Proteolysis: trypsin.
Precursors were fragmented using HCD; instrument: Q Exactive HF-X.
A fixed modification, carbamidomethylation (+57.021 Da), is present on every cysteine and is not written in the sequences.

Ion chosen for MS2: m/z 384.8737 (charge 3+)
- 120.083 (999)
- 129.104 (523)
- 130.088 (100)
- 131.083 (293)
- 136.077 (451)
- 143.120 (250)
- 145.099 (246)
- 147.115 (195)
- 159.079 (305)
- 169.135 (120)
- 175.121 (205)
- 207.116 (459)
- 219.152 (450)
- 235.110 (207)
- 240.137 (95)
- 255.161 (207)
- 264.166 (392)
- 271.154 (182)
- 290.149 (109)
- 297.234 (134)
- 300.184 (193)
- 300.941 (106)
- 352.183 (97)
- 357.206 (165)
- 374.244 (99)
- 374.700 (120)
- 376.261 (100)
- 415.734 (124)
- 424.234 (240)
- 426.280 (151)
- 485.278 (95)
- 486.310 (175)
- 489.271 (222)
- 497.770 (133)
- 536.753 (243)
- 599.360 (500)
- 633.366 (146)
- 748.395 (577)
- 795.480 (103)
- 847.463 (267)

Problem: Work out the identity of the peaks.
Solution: 120.083 imm(F), 129.104 y(1)-18, 130.088 y(1)-17, 131.083 a(2), 147.115 y(1), 159.079 b(2), 374.700 y(6)^2, 376.261 y(3), 424.234 y(7)^2, 486.310 y(4)-18, 497.770 y(8)^2, 633.366 y(5), 748.395 y(6), 847.463 y(7)

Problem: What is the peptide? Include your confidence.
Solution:
1. ASFVDEQTKK - confident, 99%

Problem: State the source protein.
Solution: Adenosine deaminase (add, A0AAW9JYD5, Carnobacterium maltaromaticum), residues 317 to 326.